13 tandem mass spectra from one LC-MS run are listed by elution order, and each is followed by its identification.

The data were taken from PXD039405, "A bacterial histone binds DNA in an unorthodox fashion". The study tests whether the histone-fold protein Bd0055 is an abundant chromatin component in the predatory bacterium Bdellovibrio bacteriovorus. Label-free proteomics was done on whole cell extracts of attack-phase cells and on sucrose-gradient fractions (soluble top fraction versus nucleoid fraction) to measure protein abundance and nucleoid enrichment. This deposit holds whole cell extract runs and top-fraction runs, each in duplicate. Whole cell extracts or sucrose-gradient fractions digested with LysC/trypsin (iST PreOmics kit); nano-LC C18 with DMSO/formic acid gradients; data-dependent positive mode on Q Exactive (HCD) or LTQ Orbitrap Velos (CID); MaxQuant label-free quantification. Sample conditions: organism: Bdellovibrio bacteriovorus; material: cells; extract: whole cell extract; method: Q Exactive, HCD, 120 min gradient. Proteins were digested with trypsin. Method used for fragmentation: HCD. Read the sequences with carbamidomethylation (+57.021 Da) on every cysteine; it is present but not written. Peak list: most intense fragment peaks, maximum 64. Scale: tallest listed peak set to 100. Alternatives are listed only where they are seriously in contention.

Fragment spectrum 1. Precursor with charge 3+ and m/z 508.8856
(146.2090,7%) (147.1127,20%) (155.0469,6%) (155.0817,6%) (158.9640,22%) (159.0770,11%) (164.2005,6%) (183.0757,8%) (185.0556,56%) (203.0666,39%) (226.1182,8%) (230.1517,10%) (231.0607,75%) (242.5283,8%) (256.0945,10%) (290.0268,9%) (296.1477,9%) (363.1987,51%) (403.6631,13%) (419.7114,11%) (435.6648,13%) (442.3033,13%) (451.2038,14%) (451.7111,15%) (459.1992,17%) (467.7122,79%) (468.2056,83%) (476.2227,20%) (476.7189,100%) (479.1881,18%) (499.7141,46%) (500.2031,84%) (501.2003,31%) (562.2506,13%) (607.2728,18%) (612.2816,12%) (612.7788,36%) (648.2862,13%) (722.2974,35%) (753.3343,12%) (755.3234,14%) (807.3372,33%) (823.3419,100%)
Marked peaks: y3 at 363.1987, y5 at 607.2728, y6 at 722.2974, y7 at 823.3419, y8++ at 476.2227, y11++ at 612.2816, b2 at 231.0607, y7-NH3++ at 403.6631, y8-NH3++ at 467.7122, a2 at 203.0666
Peptide call: DDATGNKTDEDSTR - 0.99
Intensity explained: 37% | Bonds covered: 7 of 13

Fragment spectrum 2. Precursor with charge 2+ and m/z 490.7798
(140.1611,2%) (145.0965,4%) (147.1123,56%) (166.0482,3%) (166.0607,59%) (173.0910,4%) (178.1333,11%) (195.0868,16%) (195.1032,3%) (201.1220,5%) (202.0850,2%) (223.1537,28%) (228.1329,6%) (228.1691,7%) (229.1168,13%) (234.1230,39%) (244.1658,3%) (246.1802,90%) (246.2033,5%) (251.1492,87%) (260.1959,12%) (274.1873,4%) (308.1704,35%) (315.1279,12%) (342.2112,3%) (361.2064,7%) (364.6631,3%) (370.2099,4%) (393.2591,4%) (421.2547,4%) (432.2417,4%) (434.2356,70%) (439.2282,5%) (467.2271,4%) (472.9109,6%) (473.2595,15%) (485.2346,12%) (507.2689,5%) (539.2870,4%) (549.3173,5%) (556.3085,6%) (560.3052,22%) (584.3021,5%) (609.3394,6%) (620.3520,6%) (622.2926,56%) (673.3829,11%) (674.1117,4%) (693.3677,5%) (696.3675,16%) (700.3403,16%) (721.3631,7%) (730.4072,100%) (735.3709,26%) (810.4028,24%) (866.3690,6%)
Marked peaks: y1 at 147.1123, y2 at 246.1802, y3 at 361.2064, y4 at 432.2417, y6 at 560.3052, y7 at 673.3829, y8 at 730.4072, y9++ at 434.2356, b2 at 251.1492, b3 at 308.1704, b4 at 421.2547, b6 at 549.3173, b7 at 620.3520, b8 at 735.3709, y2-H2O at 228.1691, a2 at 223.1537, a4 at 393.2591, internal-HG at 195.0868, internal-GLG at 228.1329, internal-GAAD at 315.1279
Peptide call: IHGLGAADVK - 0.99
Intensity explained: 61% | Bonds covered: 8 of 9

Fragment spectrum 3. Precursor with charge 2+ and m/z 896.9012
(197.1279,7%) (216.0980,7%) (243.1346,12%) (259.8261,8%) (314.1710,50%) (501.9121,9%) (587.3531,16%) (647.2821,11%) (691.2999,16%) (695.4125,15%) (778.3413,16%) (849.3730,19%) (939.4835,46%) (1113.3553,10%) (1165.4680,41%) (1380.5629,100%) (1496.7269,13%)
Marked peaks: y6 at 691.2999, y7 at 778.3413, y8 at 849.3730, y11 at 1165.4680, y13 at 1380.5629, b2 at 243.1346, b3 at 314.1710, internal-SQ at 216.0980
Peptide call: ELAVSQSNDASGNEESR - 0.90
Intensity explained: 66% | Bonds covered: 7 of 16

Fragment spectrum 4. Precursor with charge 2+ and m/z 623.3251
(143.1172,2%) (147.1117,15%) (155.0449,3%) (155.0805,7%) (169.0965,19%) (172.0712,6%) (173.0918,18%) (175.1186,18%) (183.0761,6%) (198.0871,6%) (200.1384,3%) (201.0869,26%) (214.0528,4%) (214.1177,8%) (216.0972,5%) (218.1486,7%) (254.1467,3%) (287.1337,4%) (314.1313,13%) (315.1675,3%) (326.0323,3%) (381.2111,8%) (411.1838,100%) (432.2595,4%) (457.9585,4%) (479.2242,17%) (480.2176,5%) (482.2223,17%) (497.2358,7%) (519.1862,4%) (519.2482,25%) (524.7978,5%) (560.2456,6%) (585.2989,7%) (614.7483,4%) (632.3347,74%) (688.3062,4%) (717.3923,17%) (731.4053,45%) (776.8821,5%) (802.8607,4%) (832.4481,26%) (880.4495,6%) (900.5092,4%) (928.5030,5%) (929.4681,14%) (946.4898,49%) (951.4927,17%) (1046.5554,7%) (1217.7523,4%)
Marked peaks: y1 at 175.1186, y4 at 519.2482, y5 at 632.3347, y6 at 731.4053, y7 at 832.4481, y8 at 946.4898, b2 at 201.0869, y2-NH3 at 287.1337, y8-NH3 at 929.4681, b2-H2O at 183.0761, b5-H2O at 497.2358, a2 at 173.0918, internal-NT-H2O at 198.0871, internal-VN at 214.1177, internal-NT at 216.0972, internal-VNT at 315.1675
Peptide call: EAVNTVITNER - 0.99
Intensity explained: 50% | Bonds covered: 7 of 10

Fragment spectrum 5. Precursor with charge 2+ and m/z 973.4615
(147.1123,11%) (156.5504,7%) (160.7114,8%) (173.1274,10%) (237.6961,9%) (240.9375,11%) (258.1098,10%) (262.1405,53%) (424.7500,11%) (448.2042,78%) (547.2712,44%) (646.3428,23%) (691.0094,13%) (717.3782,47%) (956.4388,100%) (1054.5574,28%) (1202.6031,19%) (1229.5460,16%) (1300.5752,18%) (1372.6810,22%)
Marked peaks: y1 at 147.1123, y2 at 262.1405, y4 at 448.2042, y5 at 547.2712, y6 at 646.3428, y7 at 717.3782, y10 at 1054.5574, y13 at 1372.6810, b11 at 1229.5460, b12 at 1300.5752, a2 at 173.1274
Peptide call: ISDEEGNFSHLAVVGEDK - 0.90
Intensity explained: 65% | Bonds covered: 8 of 17

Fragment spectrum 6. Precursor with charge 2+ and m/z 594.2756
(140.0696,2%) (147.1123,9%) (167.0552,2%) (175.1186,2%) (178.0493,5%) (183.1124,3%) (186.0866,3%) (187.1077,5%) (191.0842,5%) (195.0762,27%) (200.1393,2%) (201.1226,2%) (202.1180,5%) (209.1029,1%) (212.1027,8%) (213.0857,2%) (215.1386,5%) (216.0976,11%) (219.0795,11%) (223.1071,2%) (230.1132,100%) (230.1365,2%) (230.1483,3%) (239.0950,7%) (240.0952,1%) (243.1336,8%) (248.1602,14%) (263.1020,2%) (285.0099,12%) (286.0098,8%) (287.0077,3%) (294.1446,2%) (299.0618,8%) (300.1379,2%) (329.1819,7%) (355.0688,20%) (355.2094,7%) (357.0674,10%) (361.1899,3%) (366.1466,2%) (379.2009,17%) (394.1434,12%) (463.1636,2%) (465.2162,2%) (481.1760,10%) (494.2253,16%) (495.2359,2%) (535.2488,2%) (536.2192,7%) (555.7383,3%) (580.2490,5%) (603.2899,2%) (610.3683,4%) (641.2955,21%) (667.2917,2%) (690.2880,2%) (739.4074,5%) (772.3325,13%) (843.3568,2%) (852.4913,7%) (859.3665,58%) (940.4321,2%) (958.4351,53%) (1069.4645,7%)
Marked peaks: y1 at 147.1123, y2 at 248.1602, y3 at 379.2009, y4 at 494.2253, y5 at 641.2955, y6 at 772.3325, y7 at 859.3665, y8 at 958.4351, b2 at 230.1132, b3 at 329.1819, y2-H2O at 230.1483, y3-H2O at 361.1899, y8-H2O at 940.4321, y9-NH3 at 1069.4645, b2-H2O at 212.1027, b2-NH3 at 213.0857, a2 at 202.1180, internal-VS at 187.1077, internal-SM-CO at 191.0842, internal-SM at 219.0795, internal-FD at 263.1020, internal-SMF at 366.1466, internal-MFD at 394.1434, internal-VSMF at 465.2162, internal-SMFD at 481.1760
Peptide call: TQVSMFDMTK - 0.99
Intensity explained: 66% | Bonds covered: 8 of 9

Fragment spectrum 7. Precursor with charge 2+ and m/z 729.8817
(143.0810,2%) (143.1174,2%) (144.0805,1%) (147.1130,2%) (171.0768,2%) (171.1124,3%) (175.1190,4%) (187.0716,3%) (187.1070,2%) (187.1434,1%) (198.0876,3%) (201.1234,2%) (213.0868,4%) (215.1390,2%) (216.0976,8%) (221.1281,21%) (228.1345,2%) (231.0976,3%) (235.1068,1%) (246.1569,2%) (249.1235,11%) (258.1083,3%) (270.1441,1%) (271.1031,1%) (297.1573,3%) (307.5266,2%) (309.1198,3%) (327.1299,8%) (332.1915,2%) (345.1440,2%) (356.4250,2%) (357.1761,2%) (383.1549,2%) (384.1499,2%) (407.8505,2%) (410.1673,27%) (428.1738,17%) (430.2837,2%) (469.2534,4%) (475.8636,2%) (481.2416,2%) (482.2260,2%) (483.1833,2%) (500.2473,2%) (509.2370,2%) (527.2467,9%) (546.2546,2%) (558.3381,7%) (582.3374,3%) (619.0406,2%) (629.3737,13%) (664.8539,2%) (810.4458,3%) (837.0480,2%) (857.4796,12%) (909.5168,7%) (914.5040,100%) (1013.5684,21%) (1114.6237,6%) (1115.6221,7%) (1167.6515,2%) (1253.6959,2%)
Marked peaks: y1 at 175.1190, y2 at 246.1569, y4 at 430.2837, y5 at 558.3381, y6 at 629.3737, y8 at 857.4796, y9 at 914.5040, y10 at 1013.5684, y11 at 1114.6237, b2 at 231.0976, b3 at 345.1440, b2-H2O at 213.0868, b3-H2O at 327.1299, b4-H2O at 428.1738, b5-H2O at 527.2467, internal-VA-CO at 143.1174, internal-VA at 171.1124, internal-GE at 187.0716, internal-TN-H2O at 198.0876, internal-TV at 201.1234, internal-TN at 216.0976, internal-GEVA at 357.1761, y11 isotope at 1115.6221
Peptide call: ETNTVGEVAQALAR - 0.99
Intensity explained: 63% | Bonds covered: 10 of 13

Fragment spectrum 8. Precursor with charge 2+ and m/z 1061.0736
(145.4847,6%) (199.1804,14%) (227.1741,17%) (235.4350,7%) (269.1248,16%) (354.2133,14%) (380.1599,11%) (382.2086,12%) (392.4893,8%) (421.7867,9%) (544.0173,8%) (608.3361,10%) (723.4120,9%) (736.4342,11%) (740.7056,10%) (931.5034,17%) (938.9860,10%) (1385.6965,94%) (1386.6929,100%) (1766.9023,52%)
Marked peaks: y5 at 608.3361, y8 at 931.5034, y12 at 1385.6965, y16 at 1766.9023, b2 at 227.1741, b7 at 736.4342, y17-H2O++ at 938.9860, a2 at 199.1804, internal-PNG at 269.1248, internal-PNGL at 382.2086, y12 isotope at 1386.6929
Peptide call: IIQPNGLPLEDSHVSFNIK - 0.90
Intensity explained: 81% | Bonds covered: 5 of 18

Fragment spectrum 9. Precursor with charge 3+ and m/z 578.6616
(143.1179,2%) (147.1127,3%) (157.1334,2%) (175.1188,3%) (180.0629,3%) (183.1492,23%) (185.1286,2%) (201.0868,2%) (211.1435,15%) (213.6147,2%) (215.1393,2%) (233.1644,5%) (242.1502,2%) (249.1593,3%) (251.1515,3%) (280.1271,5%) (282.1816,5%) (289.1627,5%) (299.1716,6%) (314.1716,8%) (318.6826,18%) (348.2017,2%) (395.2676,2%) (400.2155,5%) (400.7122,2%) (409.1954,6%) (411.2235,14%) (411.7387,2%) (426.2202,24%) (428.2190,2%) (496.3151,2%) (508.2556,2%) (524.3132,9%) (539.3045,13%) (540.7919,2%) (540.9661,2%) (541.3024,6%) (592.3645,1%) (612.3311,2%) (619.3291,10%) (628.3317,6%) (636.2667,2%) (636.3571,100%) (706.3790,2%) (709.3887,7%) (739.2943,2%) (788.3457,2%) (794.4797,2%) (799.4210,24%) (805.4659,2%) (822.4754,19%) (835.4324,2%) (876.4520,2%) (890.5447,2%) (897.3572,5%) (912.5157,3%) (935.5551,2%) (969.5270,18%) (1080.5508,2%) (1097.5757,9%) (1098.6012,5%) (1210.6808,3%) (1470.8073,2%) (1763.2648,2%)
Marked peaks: y1 at 175.1188, y2 at 289.1627, y3 at 426.2202, y3++ at 213.6147, y4 at 539.3045, y5 at 636.3571, y5++ at 318.6826, y6 at 799.4210, y6++ at 400.2155, y7 at 912.5157, y8 at 969.5270, y9 at 1097.5757, y10 at 1210.6808, y14+++ at 540.9661, b2 at 211.1435, b4 at 395.2676, b5 at 524.3132, b8 at 822.4754, b9 at 935.5551, y3-NH3 at 409.1954, y5-NH3 at 619.3291, y9-NH3 at 1080.5508, y9-NH3++ at 540.7919, a2 at 183.1492, a5 at 496.3151, a8 at 794.4797, internal-LA-CO at 157.1334, internal-LA at 185.1286, internal-AE at 201.0868, internal-IQ at 242.1502, internal-IH at 251.1515, internal-PLA at 282.1816, internal-IQG at 299.1716, internal-LAE at 314.1716, internal-PIH at 348.2017, internal-PLAE at 411.2235
Peptide call: LPLAEIQGLYPIHNR - 0.99
Intensity explained: 82% | Bonds covered: 13 of 14

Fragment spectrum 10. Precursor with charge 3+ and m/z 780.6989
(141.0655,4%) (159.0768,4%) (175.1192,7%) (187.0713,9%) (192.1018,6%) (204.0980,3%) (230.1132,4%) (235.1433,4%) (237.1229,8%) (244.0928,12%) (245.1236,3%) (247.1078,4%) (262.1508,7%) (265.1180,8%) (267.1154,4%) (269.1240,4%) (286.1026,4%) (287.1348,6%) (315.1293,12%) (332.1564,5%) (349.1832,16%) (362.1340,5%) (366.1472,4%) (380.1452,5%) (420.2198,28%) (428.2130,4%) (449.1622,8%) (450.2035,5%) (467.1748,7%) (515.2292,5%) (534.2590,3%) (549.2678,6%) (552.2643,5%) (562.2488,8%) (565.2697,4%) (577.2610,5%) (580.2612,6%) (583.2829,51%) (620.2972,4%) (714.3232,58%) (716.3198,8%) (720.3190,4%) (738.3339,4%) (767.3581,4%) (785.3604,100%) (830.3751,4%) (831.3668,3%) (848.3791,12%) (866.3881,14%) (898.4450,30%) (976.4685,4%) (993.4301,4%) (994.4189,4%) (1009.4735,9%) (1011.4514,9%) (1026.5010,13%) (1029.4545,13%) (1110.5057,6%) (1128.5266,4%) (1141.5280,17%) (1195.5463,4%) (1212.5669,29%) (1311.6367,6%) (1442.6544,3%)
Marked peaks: y1 at 175.1192, y2 at 262.1508, y3 at 349.1832, y4 at 420.2198, y5 at 583.2829, y6 at 714.3232, y7 at 785.3604, y8 at 898.4450, y9 at 1026.5010, y10 at 1141.5280, y11 at 1212.5669, y12 at 1311.6367, b2 at 265.1180, b3 at 380.1452, b4 at 467.1748, b5 at 580.2612, b7 at 738.3339, b8 at 866.3881, b9 at 1029.4545, b10 at 1128.5266, b13 at 1442.6544, y2-NH3 at 245.1236, y3-NH3 at 332.1564, y5-H2O at 565.2697, y9-NH3 at 1009.4735, y11-NH3 at 1195.5463, b2-H2O at 247.1078, b3-H2O at 362.1340, b4-H2O at 449.1622, b5-H2O at 562.2488, b7-H2O at 720.3190, b8-H2O at 848.3791, b10-H2O at 1110.5057, a2 at 237.1229, a5 at 552.2643, internal-GT-H2O at 141.0655, internal-GT at 159.0768, internal-AD at 187.0713, internal-TQ at 230.1132, internal-DQ at 244.0928, internal-GTQ-H2O at 269.1240, internal-GTQ at 287.1348, internal-ADQ at 315.1293, internal-AMY at 366.1472, internal-ADQL at 428.2130
Peptide call: YTDSIGTQYVADQLAMYASSR - 0.99
Intensity explained: 87% | Bonds covered: 18 of 20

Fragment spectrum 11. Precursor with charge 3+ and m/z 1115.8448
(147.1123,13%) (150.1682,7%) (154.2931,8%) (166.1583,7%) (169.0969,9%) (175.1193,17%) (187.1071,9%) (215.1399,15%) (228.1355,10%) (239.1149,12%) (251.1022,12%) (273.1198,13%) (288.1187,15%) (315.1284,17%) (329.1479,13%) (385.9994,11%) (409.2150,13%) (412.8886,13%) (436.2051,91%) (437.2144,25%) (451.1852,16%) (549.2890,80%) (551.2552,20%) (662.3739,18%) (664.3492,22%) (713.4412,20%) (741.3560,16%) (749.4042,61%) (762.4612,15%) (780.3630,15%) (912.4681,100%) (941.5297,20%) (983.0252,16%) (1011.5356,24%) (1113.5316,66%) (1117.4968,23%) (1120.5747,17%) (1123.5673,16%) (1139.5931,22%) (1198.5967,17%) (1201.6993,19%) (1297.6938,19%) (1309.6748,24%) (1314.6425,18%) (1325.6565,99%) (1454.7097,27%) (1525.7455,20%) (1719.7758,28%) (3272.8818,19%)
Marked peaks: y1 at 147.1123, y4 at 436.2051, y5 at 549.2890, y6 at 662.3739, y7 at 749.4042, y8 at 912.4681, y9 at 1011.5356, y10 at 1139.5931, y12 at 1325.6565, y13 at 1454.7097, y14 at 1525.7455, b2 at 251.1022, b4 at 451.1852, internal-VS-H2O at 169.0969, internal-VS at 187.1071, internal-QV at 228.1355, internal-ASN at 273.1198, internal-SEA at 288.1187, internal-NAE at 315.1284
Peptide call: YSEAFGMNYAEVSVASNAEGEQVYSLIDSSK - 0.90
Intensity explained: 54% | Bonds covered: 13 of 30

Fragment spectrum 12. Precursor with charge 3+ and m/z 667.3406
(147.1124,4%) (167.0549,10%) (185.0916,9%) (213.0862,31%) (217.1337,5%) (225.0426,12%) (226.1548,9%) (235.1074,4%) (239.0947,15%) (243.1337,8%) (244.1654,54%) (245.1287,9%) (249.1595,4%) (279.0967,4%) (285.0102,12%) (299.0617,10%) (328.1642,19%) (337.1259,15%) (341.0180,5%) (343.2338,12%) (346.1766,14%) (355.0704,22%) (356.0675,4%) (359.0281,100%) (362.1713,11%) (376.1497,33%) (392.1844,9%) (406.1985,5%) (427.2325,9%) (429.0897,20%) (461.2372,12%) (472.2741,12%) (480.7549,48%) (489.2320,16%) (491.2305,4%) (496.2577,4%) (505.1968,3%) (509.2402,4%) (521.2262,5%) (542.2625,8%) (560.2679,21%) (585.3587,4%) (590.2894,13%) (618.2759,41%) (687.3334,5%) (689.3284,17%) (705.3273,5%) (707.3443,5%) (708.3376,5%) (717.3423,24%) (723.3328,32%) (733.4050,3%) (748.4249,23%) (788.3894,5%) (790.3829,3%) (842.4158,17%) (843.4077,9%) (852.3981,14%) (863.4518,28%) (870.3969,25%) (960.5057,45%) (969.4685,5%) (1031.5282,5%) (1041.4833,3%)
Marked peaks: y1 at 147.1124, y2 at 244.1654, y3 at 343.2338, y4 at 472.2741, y5 at 585.3587, y6 at 748.4249, y7 at 863.4518, y8 at 960.5057, y8++ at 480.7549, y9 at 1031.5282, b4 at 509.2402, b6 at 723.3328, b7 at 870.3969, b8 at 969.4685, y2-H2O at 226.1548, y14-NH3++ at 788.3894, b4-H2O at 491.2305, b5-H2O at 590.2894, b6-H2O at 705.3273, b7-H2O at 852.3981, internal-PFT-H2O at 328.1642, internal-PFT at 346.1766, internal-VDF at 362.1713, internal-PDY at 376.1497, internal-YIE at 406.1985, internal-VDFV at 461.2372, internal-PDYI at 489.2320, internal-DYIE at 521.2262, internal-PFTVD at 560.2679, internal-PDYIE at 618.2759, internal-PDYIEV at 717.3423
Peptide call: YPFTVDFVAPDYIEVPK - 0.99
Intensity explained: 58% | Bonds covered: 12 of 16

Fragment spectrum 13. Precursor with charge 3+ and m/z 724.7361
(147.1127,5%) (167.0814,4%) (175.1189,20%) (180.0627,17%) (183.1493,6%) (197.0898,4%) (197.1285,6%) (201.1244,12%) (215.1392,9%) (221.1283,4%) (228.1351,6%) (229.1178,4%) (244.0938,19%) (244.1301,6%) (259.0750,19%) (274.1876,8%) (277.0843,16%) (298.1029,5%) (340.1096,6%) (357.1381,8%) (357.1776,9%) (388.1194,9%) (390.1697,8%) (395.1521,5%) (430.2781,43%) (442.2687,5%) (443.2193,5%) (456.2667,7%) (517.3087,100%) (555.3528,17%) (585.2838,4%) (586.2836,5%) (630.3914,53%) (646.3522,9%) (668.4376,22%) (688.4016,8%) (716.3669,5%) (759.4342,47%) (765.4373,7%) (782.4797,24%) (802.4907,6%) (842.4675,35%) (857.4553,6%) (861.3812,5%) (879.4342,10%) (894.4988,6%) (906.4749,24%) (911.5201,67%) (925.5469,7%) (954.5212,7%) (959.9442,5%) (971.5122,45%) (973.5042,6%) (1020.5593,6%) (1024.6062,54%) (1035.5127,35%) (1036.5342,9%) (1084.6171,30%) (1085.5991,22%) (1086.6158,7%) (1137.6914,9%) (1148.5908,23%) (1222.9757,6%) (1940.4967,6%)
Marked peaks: y1 at 175.1189, y2 at 274.1876, y4 at 430.2781, y5 at 517.3087, y6 at 630.3914, y7 at 759.4342, y8 at 906.4749, y9 at 1035.5127, y10 at 1148.5908, b4 at 442.2687, b5 at 555.3528, b6 at 668.4376, b7 at 782.4797, b8 at 911.5201, b8++ at 456.2667, b9 at 1024.6062, b10 at 1137.6914, y9-CH4SO at 971.5122, y15-NH3++ at 857.4553, b8-NH3 at 894.4988, internal-IS at 201.1244, internal-LN at 228.1351, internal-DL at 229.1178, internal-NE at 244.0938, internal-SGV at 244.1301, internal-EM[Oxidation]-H2O at 259.0750, internal-EM[Oxidation] at 277.0843, internal-LNE at 357.1776, internal-IEM[Oxidation] at 390.1697
Peptide call: KVVDLLNEIIEM[Oxidation]EISGVVR - 0.99
Intensity explained: 71% | Bonds covered: 14 of 18